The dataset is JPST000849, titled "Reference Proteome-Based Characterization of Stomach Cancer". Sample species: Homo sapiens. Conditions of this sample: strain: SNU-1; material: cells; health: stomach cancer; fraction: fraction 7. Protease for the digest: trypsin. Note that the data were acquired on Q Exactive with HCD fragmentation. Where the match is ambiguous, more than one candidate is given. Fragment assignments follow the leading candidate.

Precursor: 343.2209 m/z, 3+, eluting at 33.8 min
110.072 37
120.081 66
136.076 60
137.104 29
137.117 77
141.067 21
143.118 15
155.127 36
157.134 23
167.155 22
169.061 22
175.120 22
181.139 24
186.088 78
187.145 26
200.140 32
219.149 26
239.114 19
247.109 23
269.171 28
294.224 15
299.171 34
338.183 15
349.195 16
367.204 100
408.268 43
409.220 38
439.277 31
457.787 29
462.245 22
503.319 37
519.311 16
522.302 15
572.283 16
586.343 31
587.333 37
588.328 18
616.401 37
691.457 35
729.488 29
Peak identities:
* 155.127 = y1 +K(+8)
* 367.204 = y3 +PD
* 503.319 = y4 +K(+8)
* 616.401 = y5 +L
* 729.488 = y6 +L
* 457.787 = y8^2 +AN
* 299.171 = b3 +IAN
* 137.117 = y1-H2O
* 349.195 = y3-H2O
* 157.134 = a2
Candidate: IANLLK(+8)PDK(+8) - confident, 99%
Modifications: a heavy SILAC label on K6 and a heavy SILAC label on K9
Share of listed intensity explained: 32%
Cleavages seen: 6 of 8
Protein: Retinol-binding protein 1 (RBP1, P09455)
Location: 33-41
Species: Homo sapiens
Neutral mass: 1026.641 Da